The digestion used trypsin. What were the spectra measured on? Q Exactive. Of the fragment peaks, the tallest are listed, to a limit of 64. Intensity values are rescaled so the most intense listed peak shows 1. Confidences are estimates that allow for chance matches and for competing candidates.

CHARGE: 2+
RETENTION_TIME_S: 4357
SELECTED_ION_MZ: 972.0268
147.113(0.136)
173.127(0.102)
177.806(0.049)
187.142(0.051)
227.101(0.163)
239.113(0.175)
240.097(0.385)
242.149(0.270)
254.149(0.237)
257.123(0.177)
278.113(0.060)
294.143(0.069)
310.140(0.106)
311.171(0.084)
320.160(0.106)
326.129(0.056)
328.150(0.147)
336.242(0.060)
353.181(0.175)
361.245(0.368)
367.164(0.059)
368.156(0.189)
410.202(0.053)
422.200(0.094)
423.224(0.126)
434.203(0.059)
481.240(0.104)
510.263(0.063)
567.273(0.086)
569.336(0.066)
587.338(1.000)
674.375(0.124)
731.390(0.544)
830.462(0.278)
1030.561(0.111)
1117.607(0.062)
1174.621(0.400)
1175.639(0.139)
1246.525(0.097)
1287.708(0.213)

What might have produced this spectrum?
1. ASLQQQLGSSIVGSPETIK (99%)

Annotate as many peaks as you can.
y1 +K at 147.113; y3 +TI at 361.245; y5 +PE at 587.338; y6 +S at 674.375; y7 +G at 731.390; y8 +V at 830.462; y10 +SI at 1030.561; y11 +S at 1117.607; y12 +G at 1174.621; y13 +L at 1287.708; y5-H2O at 569.336; b3-H2O at 254.149; b5-H2O at 510.263; internal-PE at 227.101; internal-LQ at 242.149; internal-QQ at 257.123; internal-PET-H2O at 310.140; internal-PET at 328.150